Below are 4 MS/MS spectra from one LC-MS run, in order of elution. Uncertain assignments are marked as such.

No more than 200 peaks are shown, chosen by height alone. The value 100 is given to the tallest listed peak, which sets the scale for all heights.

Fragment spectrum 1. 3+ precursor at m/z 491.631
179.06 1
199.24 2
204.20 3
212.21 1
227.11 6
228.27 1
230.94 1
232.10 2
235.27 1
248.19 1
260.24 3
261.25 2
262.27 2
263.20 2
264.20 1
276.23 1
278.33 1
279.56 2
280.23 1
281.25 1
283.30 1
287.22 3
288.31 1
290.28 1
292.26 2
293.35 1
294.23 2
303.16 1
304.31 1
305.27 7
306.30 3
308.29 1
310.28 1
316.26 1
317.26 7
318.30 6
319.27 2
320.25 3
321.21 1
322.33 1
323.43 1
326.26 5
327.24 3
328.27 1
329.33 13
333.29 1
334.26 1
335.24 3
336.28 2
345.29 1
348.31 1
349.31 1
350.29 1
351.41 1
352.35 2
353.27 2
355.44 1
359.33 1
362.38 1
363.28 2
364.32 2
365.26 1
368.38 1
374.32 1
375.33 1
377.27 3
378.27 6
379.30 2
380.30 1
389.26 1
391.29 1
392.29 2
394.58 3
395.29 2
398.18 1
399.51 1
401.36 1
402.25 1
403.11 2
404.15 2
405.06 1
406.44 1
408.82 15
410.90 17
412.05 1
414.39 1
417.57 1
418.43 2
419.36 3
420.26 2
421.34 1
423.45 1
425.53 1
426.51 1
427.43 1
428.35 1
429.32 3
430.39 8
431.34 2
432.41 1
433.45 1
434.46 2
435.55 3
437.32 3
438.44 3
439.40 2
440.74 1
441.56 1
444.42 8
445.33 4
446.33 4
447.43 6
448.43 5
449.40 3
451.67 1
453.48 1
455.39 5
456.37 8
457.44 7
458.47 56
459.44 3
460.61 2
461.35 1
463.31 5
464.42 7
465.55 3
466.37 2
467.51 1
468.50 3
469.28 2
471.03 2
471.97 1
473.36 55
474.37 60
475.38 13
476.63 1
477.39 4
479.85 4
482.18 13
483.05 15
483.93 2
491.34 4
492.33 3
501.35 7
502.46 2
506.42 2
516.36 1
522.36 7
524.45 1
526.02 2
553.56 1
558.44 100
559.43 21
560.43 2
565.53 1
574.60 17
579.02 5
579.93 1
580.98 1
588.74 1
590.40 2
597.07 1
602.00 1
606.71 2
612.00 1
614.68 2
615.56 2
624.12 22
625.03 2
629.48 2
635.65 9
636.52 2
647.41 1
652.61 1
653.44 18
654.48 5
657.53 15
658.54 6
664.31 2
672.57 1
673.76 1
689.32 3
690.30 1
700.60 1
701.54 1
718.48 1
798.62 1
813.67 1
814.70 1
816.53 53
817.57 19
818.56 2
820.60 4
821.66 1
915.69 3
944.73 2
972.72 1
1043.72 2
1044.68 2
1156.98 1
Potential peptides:
1. LLVPTQ(+0.98)YVGAIIGK, probability 0.98
Modifications: deamidation on Q6 | Explained intensity: 47% | Neutral mass: 1471.871 Da | Residues whose order the peaks leave open: P4-Q6, G13-K14
What each peak is:
| m/z | ion |
|---|---|
| 204.20 | y2 |
| 317.26 | y3 |
| 326.26 | b3 |
| 329.33 | y7++ |
| 408.82 | b7++ |
| 410.90 | y8++ |
| 430.39 | y4 |
| 431.34 | y4 M+1 |
| 458.47 | b8++ |
| 501.35 | y5 |
| 502.46 | y5 M+1 |
| 522.36 | b10++ |
| 558.44 | y6 |
| 559.43 | y6 M+1 |
| 574.60 | y11++ |
| 624.12 | y12++ |
| 635.65 | b12++ |
| 653.44 | b6 |
| 654.48 | b6 M+1 |
| 657.53 | y7 |
| 658.54 | y7 M+1 |
| 816.53 | b7 |
| 817.57 | b7 M+1 |
| 820.60 | y8 |
| 821.66 | y8 M+1 |
| 915.69 | b8 |

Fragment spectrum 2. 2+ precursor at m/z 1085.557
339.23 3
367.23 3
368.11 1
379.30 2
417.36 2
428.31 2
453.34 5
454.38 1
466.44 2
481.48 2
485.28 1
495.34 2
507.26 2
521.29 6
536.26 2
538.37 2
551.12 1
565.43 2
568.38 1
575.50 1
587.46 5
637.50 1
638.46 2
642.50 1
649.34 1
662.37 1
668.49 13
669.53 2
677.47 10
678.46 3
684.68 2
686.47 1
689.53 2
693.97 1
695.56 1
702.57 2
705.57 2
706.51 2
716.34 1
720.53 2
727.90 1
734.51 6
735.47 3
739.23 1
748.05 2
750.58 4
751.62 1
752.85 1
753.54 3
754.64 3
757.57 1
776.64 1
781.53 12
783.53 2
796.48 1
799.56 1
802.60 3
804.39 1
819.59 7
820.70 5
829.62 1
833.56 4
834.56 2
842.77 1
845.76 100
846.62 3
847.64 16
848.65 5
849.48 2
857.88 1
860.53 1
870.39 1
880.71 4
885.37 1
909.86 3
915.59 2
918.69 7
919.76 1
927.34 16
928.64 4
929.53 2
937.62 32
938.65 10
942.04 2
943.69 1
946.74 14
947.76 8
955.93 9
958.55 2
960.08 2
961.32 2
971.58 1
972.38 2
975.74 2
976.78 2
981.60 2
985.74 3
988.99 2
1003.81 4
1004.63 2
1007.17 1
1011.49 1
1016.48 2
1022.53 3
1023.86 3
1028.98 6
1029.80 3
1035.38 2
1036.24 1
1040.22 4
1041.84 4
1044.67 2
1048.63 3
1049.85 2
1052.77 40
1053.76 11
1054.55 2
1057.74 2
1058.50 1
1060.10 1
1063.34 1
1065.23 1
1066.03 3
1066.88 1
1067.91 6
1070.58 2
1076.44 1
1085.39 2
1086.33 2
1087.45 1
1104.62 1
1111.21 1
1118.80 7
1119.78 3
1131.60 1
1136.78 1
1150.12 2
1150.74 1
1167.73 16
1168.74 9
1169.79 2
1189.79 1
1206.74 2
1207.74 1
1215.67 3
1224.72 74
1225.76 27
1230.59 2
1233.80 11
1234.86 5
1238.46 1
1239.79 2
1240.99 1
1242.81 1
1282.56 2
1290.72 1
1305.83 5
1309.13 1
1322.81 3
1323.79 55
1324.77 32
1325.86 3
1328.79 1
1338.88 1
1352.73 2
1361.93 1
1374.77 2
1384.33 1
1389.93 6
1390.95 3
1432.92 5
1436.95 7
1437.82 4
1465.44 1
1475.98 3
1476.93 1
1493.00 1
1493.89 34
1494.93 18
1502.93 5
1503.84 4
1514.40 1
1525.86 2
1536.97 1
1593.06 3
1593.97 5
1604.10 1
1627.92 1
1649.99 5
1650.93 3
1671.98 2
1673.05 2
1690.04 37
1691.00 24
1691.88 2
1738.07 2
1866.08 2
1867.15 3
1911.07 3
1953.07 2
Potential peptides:
1. IFGYPVGIVGN(+0.98)N(+0.98)GVLFSESAK, probability 0.99
Modifications: deamidation on N11 and deamidation on N12 | Explained intensity: 74% | Neutral mass: 2169.099 Da | Residues whose order the peaks leave open: I1-F2, S17-K21
What each peak is:
| m/z | ion |
|---|---|
| 417.36 | y4-NH3 |
| 453.34 | a4 |
| 481.48 | b4 |
| 521.29 | y5 |
| 668.49 | y6 |
| 669.53 | y6 M+1 |
| 677.47 | b6 |
| 678.46 | b6 M+1 |
| 734.51 | b7 |
| 735.47 | b7 M+1 |
| 781.53 | y7 |
| 819.59 | a8 |
| 845.76 | y17++ |
| 847.64 | b8 |
| 848.65 | b8 M+1 |
| 880.71 | y8 |
| 918.69 | a9 |
| 927.34 | y18++ |
| 928.64 | b9-H2O |
| 929.53 | b9-H2O M+1 |
| 937.62 | y9 |
| 938.65 | y9 M+1 |
| 946.74 | b9 |
| 947.76 | b9 M+1 |
| 955.93 | y19++ |
| 985.74 | b10-H2O |
| 1003.81 | b10 |
| 1004.63 | b10 M+1 |
| 1052.77 | y10 |
| 1053.76 | y10 M+1 |
| 1118.80 | b11 |
| 1119.78 | b11 M+1 |
| 1167.73 | y11 |
| 1168.74 | y11 M+1 |
| 1215.67 | b12-H2O |
| 1224.72 | y12 |
| 1225.76 | y12 M+1 |
| 1233.80 | b12 |
| 1234.86 | b12 M+1 |
| 1305.83 | y13-H2O |
| 1323.79 | y13 |
| 1324.77 | y13 M+1 |
| 1389.93 | b14 |
| 1390.95 | b14 M+1 |
| 1436.95 | y14 |
| 1437.82 | y14 M+1 |
| 1475.98 | y15-H2O |
| 1476.93 | y15-H2O M+1 |
| 1493.89 | y15 |
| 1494.93 | y15 M+1 |
| 1502.93 | b15 |
| 1503.84 | b15 M+1 |
| 1593.06 | y16 |
| 1649.99 | b16 |
| 1650.93 | b16 M+1 |
| 1673.05 | y17-NH3 |
| 1690.04 | y17 |
| 1691.00 | y17 M+1 |

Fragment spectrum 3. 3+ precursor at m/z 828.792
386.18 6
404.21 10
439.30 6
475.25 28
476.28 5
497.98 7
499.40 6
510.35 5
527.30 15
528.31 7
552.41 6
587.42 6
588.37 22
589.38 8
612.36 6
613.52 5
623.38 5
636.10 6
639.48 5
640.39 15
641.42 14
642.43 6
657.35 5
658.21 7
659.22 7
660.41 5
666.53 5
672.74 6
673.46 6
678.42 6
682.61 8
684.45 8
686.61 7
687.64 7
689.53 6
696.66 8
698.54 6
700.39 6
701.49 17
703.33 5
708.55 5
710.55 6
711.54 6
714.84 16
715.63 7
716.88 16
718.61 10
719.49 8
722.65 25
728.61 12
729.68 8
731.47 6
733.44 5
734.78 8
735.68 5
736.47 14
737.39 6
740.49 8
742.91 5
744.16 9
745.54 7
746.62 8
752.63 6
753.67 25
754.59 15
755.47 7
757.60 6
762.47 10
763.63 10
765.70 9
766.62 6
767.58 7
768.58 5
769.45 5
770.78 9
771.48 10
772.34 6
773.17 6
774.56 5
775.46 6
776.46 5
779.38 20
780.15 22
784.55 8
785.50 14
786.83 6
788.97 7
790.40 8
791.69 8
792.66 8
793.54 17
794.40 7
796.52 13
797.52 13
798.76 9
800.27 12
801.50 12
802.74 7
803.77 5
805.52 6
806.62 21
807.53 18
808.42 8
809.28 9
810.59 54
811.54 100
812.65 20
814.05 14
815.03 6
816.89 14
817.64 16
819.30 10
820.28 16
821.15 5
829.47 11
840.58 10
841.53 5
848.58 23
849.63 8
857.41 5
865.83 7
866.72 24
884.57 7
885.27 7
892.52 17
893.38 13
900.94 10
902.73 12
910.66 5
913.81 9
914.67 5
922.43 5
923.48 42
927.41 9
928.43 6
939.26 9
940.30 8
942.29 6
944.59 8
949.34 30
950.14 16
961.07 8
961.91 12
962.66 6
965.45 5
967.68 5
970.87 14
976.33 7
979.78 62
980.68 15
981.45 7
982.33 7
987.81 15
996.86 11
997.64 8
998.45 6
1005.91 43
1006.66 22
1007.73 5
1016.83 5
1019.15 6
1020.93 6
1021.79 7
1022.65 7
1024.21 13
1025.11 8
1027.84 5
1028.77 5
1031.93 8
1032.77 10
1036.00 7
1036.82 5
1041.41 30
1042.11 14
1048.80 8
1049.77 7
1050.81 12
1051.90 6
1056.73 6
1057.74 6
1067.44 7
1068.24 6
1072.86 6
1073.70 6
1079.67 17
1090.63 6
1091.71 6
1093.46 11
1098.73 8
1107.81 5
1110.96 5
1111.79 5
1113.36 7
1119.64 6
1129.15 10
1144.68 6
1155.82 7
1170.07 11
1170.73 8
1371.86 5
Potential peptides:
1. ADLNIILSSPEQLELFLLAQQ(+0.98)K, probability 0.55
2. ADLNIILSSPEQLELFLLAQ(+0.98)QK, probability 0.40
Same sequence; the site is what is uncertain.
Neutral mass: 2483.354 Da
What each peak is (best match):
| m/z | ion |
|---|---|
| 404.21 | y3 |
| 475.25 | y4 |
| 476.28 | y4 M+1 |
| 527.30 | b5 |
| 528.31 | b5 M+1 |
| 588.37 | y5 |
| 589.38 | y5 M+1 |
| 640.39 | b6 |
| 684.45 | y6-NH3 |
| 701.49 | y6 |
| 736.47 | b7-NH3 |
| 737.39 | b7-NH3 M+1 |
| 762.47 | b14++ |
| 819.30 | b15++ |
| 840.58 | b8 |
| 841.53 | b8 M+1 |
| 848.58 | y7 |
| 849.63 | y7 M+1 |
| 866.72 | y15++ |
| 892.52 | b16++ |
| 923.48 | y16++ |
| 944.59 | y8-NH3 |
| 949.34 | b17++ |
| 979.78 | y17++ |
| 1005.91 | b18++ |
| 1006.66 | b10-H2O |
| 1007.73 | b10-H2O M+1 |
| 1041.41 | b19++ |
| 1090.63 | y9 |
| 1093.46 | y19++ |

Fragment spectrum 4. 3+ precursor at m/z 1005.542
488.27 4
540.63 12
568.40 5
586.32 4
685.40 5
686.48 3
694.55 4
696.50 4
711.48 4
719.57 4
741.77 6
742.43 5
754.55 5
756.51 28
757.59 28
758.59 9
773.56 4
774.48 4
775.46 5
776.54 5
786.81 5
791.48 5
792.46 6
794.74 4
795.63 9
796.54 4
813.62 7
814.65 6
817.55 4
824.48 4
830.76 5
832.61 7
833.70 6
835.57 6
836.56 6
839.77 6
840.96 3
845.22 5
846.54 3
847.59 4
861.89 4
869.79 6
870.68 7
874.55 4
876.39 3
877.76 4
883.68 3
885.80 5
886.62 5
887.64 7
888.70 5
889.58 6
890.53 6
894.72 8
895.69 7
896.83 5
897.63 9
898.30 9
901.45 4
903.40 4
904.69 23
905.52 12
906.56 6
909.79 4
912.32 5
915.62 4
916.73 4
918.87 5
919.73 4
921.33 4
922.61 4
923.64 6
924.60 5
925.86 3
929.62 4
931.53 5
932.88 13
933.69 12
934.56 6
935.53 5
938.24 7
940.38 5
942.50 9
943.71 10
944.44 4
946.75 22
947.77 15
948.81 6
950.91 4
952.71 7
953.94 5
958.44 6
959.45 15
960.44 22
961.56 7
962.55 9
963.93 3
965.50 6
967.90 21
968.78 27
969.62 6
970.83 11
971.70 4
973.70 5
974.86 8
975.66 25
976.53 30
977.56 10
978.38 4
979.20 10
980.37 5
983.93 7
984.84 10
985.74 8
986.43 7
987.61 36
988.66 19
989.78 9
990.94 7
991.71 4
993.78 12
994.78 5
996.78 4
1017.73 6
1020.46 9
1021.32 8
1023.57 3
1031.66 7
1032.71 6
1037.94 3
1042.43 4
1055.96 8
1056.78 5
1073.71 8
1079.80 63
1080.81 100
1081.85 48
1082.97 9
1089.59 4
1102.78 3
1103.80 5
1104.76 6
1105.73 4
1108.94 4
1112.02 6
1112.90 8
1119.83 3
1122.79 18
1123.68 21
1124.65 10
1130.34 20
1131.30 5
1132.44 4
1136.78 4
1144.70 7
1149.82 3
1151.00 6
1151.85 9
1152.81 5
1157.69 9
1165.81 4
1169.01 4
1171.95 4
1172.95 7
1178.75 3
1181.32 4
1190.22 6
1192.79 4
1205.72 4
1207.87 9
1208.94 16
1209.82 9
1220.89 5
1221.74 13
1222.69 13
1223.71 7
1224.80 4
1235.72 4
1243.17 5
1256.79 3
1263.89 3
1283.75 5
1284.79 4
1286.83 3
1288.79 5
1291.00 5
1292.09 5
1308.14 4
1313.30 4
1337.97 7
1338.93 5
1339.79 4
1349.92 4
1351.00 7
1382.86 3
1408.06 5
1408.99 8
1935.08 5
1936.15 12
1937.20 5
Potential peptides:
1. EQ(+0.98)YEQILAFVQGTVAEGAPIIPISAQLK, probability 0.45
2. EQYEQ(+0.98)ILAFVQGTVAEGAPIIPISAQLK, probability 0.40
3. none of these, probability 0.15
Same sequence; the site is what is uncertain.
Neutral mass: 3013.604 Da
What each peak is (best match):
| m/z | ion |
|---|---|
| 540.63 | y10++ |
| 756.51 | y7 |
| 792.46 | b6 |
| 795.63 | b14-H2O++ or y16-H2O++ |
| 904.69 | b16++ |
| 946.75 | y19++ |
| 959.45 | b8-NH3 or b18-H2O++ |
| 968.78 | b18++ |
| 976.53 | b8 |
| 977.56 | b8 M+1 |
| 1020.46 | y20++ |
| 1073.71 | b20++ |
| 1079.80 | y10 |
| 1123.68 | b9 |
| 1124.65 | b9 M+1 |
| 1130.34 | b21++ |
| 1207.87 | y12 |
| 1222.69 | b10 |
| 1223.71 | b10 M+1 |
| 1936.15 | b18 |
| 1937.20 | b18 M+1 |

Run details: Biological source: Homo sapiens. CARPID: dCasRx-guided biotin ligase labelling of lncRNA-proximal proteins in HEK293T cells, streptavidin enrichment of biotinylated proteins, digestion and quantitative LC-MS/MS. Conditions of this sample: strain: HEK293T; material: cells; treatment: bait: MALAT1-targeting guide RNA; method: CARPID proximity labelling, LC-MS/MS. Cleavage enzyme: trypsin. Fragment masses are of low resolution, good to about 0.5 m/z.